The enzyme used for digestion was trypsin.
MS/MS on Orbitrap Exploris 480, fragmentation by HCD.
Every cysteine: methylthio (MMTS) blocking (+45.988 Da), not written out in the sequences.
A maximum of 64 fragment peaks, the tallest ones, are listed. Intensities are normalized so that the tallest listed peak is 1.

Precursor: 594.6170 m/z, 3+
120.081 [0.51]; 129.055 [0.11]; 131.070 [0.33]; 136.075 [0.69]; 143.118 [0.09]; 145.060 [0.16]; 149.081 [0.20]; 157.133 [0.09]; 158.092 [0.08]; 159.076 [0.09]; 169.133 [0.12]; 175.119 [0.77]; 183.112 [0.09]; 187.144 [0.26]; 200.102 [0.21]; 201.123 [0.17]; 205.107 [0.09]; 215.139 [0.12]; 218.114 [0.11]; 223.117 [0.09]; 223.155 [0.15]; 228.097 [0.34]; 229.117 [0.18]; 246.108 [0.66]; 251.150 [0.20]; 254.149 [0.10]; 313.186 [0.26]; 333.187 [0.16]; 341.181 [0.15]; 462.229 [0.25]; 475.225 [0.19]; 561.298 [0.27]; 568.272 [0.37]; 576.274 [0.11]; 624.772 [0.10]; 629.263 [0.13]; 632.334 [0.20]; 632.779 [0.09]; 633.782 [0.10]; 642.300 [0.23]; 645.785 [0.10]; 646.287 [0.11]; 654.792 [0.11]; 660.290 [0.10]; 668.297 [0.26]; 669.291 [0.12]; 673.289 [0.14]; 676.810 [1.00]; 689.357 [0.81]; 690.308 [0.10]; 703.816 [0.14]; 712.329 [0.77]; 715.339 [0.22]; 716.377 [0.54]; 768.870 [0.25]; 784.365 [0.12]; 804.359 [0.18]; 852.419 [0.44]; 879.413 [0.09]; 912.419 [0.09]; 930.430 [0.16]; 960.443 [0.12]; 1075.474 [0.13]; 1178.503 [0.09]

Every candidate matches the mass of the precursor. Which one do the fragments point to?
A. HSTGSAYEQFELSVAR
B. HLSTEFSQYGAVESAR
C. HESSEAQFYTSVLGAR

Pick B, HLSTEFSQYGAVESAR. Matching the b and y ions to the spectrum gives 2 for A, 11 for B and 2 for C.

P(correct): 0.99
Annotation:
y7 689.36
y1 175.12
immonium Y 136.08
immonium F 120.08
y8 852.42
b5 568.27
y5 561.30
y4 462.23
b6 715.34
y6 632.33
b2 251.15
y3 333.19
b8 930.43
a2 223.16
b9-H2O 1075.47
b7-H2O 784.37
b8-H2O 912.42
y1-NH3 158.09